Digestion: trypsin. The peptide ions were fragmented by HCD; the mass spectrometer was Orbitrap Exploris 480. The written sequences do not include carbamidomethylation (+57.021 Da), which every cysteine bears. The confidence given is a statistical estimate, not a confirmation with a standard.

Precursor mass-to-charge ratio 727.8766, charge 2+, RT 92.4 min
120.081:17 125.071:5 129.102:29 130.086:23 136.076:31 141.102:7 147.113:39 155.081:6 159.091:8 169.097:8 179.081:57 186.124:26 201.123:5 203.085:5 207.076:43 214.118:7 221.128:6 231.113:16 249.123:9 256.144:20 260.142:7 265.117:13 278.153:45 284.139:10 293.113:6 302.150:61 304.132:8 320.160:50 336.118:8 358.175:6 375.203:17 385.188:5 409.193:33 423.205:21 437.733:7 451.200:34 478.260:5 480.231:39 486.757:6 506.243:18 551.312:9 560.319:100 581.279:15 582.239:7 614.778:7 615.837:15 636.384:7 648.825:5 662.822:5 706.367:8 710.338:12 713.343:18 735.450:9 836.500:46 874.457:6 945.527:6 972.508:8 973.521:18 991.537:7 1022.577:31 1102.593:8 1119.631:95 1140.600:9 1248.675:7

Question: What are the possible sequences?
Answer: (+43.01)-YEPWTVRFSVK [0.90]

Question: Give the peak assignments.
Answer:
ion	m/z
imm(F)	120.081
y1-H2O+	129.102
y1-NH3+	130.086
imm(Y)	136.076
y1+	147.113
imm(W)	159.091
a1+	179.081
internal-TV	201.123
b1+	207.076
internal-PW-CO	256.144
internal-PW	284.139
b2+	336.118
internal-PWT	385.188
y9-H2O++	551.312
y9++	560.319
y10-H2O++	615.837
y5+	636.384
y6+	735.450
y7+	836.500
y8+	1022.577
y9+	1119.631
y10+	1248.675